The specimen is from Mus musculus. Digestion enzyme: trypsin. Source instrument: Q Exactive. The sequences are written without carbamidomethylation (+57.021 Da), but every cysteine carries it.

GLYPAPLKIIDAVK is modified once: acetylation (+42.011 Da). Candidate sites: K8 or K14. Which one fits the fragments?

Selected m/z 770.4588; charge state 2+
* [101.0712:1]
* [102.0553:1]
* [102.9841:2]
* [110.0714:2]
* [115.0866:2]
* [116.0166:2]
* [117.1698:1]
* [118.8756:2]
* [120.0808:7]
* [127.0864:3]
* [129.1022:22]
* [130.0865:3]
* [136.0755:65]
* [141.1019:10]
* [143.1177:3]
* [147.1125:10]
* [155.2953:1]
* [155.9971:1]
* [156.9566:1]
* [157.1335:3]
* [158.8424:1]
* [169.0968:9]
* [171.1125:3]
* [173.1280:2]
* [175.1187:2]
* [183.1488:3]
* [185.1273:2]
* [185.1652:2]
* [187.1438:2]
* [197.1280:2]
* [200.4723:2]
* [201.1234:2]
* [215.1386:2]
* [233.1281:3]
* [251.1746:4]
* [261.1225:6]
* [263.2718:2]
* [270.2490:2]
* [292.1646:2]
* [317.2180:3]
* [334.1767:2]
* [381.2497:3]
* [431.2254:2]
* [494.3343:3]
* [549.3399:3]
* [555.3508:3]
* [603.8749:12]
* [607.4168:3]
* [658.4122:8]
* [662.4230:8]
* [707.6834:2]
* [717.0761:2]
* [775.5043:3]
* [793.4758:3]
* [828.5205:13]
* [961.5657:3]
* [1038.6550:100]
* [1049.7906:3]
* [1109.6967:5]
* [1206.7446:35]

Localization to K8 is in line with y1 at 147.1125, y3 at 317.2180 and y6 at 658.4122; localization to K14 is not. The modification resides on K8; written in full, GLYPAPLK[+42.0106]IIDAVK.

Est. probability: 99%
Peaks accounted for: 147.1125: y1; 317.2180: y3; 658.4122: y6; 828.5205: y7; 1038.6550: y9; 1109.6967: y10; 555.3508: y10++; 1206.7446: y11; 603.8749: y11++; 171.1125: b2; 334.1767: b3; 431.2254: b4; 129.1022: y1-H2O; 130.0865: y1-NH3; 143.1177: a2; 141.1019: internal PA-CO; 169.0968: internal PA; 233.1281: internal YP-CO; 261.1225: internal YP; 381.2497: internal PLK[+42.0106]; 494.3343: internal PLK[+42.0106]I; 549.3399: internal PAPLK[+42.0106]; 607.4168: internal PLK[+42.0106]II; 662.4230: internal PAPLK[+42.0106]I; 136.0755: Y immonium